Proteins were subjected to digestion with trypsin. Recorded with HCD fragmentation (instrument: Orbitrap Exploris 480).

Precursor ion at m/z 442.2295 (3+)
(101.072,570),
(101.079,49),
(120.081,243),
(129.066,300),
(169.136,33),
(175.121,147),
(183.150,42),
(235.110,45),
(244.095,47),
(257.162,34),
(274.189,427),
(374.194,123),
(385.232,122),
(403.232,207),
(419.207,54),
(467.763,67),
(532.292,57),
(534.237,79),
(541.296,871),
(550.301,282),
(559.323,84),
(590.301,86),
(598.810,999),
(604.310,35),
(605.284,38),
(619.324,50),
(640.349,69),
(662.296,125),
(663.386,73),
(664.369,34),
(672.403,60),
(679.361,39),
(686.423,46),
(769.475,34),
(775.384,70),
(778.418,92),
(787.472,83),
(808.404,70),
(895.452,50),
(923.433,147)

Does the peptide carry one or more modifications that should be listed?
No, there is none to report.

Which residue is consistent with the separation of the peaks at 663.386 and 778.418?
The gap amounts to 115.032; the matching residue is aspartate (D) at residue mass 115.027.

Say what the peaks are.
175.121 y1+
274.189 y2+
403.232 y3+
550.301 y4+
663.386 y5+
778.418 y6+
467.763 y7++
541.296 y8++
598.810 y9++
129.066 b2+
244.095 b3+
662.296 b6+
775.384 b7+
257.162 y2-NH3+
532.292 y4-H2O+
590.301 y9-NH3++
101.072 a2+
419.207 int(DFR)
534.237 int(DFRD)
120.081 imm(F)

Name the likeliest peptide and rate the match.
GADFRDIFEVR [99%]

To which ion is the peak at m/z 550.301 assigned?
mz=550.301; ion=y4+; description=the last 4 residues (FEVR), charge 1+

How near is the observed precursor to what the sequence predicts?
We calculate m/z 442.2263, so the error is +7.2 ppm.

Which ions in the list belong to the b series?
b2, b3, b6 and b7.

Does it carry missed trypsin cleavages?
The peptide has 1, after R5.